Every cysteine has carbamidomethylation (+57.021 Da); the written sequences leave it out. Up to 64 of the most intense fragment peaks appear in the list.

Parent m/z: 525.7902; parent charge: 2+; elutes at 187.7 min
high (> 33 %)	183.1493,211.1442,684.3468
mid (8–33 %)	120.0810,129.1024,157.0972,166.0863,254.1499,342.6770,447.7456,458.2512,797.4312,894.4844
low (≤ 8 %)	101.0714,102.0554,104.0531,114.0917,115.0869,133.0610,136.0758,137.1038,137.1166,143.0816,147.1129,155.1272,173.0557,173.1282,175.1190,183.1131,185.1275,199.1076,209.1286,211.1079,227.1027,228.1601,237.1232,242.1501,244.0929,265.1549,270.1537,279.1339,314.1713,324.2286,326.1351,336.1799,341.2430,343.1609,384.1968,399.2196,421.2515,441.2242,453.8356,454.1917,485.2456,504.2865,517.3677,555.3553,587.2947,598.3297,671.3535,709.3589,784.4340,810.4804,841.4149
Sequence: [Carbamyl]-LPLPEPWR, confident, 99%
PTMs: carbamylation on the N-terminus; Elemental formula: C50H75N13O12; Theoretical neutral mass: 1049.5658 Da; Bonds covered: 6 of 7; Taxon: Homo sapiens; Precursor neutral mass: 1049.566 Da; Order not shown by the fragments: P6-W7
Matched peaks: {"102.0554": "immonium E", "129.1024": "a1", "157.0972": "b1", "175.1190": "y1", "183.1493": "internal PL-CO", "199.1076": "internal PE-CO", "211.1442": "internal PL", "227.1027": "internal PE", "254.1499": "b2", "342.6770": "y5^2", "399.2196": "y6^2", "441.2242": "y3-NH3", "447.7456": "y7^2", "458.2512": "y3", "587.2947": "y4", "684.3468": "y5", "797.4312": "y6", "894.4844": "y7"}

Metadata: Organism: Homo sapiens. Sample conditions: material: cells; strain: 143B.TK- and its rho0 derivative (mixed); method: SILAC labelling, Q Exactive; silac mix: rho0 cells versus parental 143B.TK- cells. Proteolysis: trypsin. Fragmented using HCD.